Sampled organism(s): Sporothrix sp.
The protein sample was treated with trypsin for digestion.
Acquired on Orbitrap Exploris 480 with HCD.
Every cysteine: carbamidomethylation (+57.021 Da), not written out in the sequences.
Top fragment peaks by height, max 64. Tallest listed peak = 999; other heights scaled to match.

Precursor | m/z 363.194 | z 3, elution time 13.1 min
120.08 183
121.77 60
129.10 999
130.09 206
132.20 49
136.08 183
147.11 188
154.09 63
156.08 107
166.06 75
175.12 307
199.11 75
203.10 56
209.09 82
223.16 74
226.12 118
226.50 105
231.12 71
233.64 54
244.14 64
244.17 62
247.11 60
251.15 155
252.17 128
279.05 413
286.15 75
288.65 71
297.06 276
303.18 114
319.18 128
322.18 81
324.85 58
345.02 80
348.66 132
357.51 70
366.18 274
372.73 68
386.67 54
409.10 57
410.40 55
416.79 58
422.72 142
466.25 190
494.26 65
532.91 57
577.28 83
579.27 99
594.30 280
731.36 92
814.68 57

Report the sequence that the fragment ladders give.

Converting the precursor at m/z 363.194 (3+) to neutral mass gives 1086.560 Da.

y ladder, starting at 19.018 for water plus a proton, read from the C-terminus:
y1 175.12: +156.10 = R
y2 303.18: +128.06 = Q
y3 466.25: +163.07 = Y
y4 594.30: +128.05 = Q
y5 731.36: +137.06 = H
Remaining mass between the last y ion and MH+: 356.21 = a gap, left open

So far the sequence reads <356.21>HQYQR, with masses in place of the unread parts.

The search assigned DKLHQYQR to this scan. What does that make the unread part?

356.21 = DKL (calculated 356.206)
Its calculated mass is 1086.557 Da, and the precursor gives 1086.560.

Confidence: 99%
Explained peaks: {"136.08": "immonium Y", "175.12": "y1", "226.12": "b2-H2O", "286.15": "y2-NH3", "303.18": "y2", "357.51": "p-NH3³⁺", "366.18": "y5²⁺", "422.72": "y6²⁺", "466.25": "y3", "494.26": "b4", "577.28": "y4-NH3", "594.30": "y4", "731.36": "y5"}